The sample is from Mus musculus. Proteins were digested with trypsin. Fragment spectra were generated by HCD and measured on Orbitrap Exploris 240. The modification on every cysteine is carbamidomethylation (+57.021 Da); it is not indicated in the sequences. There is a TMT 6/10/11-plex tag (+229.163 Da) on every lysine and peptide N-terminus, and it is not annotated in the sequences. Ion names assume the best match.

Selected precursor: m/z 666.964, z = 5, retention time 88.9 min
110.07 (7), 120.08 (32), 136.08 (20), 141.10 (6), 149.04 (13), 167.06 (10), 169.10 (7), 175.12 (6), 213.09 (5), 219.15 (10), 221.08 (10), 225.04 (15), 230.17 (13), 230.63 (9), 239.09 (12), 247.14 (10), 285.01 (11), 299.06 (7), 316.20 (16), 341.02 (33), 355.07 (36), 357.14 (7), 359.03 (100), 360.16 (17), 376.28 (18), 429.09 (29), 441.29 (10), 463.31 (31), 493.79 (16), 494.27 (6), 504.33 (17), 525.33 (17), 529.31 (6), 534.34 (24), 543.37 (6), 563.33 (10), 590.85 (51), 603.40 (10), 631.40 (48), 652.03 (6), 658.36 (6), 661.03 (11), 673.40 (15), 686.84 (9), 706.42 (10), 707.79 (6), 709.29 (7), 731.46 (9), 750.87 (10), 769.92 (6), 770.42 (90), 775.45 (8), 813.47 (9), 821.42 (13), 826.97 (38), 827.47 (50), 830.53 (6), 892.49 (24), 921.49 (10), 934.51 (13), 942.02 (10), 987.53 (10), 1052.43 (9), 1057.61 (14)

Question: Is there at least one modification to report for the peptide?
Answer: No.

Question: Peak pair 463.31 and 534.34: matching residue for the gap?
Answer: With a residue mass of 71.04, alanine (A) matches the gap of 71.03.

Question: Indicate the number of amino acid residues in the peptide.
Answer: It contains 24 residues.

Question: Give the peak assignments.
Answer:
120.08: immonium F
230.17: intact tag
316.20: y4(2+)
357.14: internal PDGS
360.16: internal PFD
376.28: y1
441.29: b3(2+)
463.31: y2
494.27: y8(2+)
525.33: b5(2+)
534.34: y3
590.85: b6(2+)
631.40: y4
770.42: b9(2+)
775.45: y6
826.97: b10(2+)
827.47: b10(2+) iso1
892.49: b11(2+)
942.02: b12(2+)
987.53: y8

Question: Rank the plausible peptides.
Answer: FFKPAMPFDLMVFVTNPDGSPASK
Chance of being right: 0.99

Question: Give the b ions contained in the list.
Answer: b3, b5, b6, b9, b10, b11 and b12.

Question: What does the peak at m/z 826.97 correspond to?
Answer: Identity of m/z 826.97: b10(2+) - the first 10 residues (FFKPAMPFDL), charge 2+.

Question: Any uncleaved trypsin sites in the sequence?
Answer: It has none.

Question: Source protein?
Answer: Complement C3 (C3, P01027), residues 364 to 387.